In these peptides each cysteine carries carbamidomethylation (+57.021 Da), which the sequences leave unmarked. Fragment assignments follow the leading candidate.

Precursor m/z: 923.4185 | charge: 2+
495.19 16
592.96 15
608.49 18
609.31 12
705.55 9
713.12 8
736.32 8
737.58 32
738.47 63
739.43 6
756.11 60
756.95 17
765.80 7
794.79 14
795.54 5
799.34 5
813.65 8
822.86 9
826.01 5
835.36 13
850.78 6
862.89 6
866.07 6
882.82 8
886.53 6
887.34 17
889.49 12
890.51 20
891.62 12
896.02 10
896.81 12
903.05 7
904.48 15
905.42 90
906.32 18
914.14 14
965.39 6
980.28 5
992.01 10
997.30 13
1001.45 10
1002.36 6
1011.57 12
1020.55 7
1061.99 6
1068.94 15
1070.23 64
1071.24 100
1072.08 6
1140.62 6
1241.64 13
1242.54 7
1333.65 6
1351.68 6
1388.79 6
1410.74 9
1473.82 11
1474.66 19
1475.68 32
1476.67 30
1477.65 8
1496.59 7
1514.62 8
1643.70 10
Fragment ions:
y4	495.19
y5	608.49
y6	736.32
y13^2	765.80
y14^2	822.86
b8	835.36
y15^2	866.07
y8	1011.57
y9	1140.62
y10	1241.64
y10 13C	1242.54
b12-H2O	1333.65
b12	1351.68
y11	1388.79
b13-H2O	1496.59
b13	1514.62
y14	1643.70
Shortlist:
  DSLAAM[+15.9949]TEGW[+31.9898]QLYQGK [very weak]
Neutral mass: 1844.822 Da

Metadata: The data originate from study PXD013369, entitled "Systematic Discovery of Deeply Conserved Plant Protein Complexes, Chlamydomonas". The sample is from Chlamydomonas reinhardtii. The sample: run type: fraction series; strain: UTEX 2337 (cell wall-less); material: whole cells; extract: nuclear extract (CelLytic PN kit); method: size exclusion fractionation (BioSep-SEC-s4000), Orbitrap Fusion; fraction: 14. Enzymatic digestion was performed using trypsin. Fragment m/z values are accurate only to about 0.5.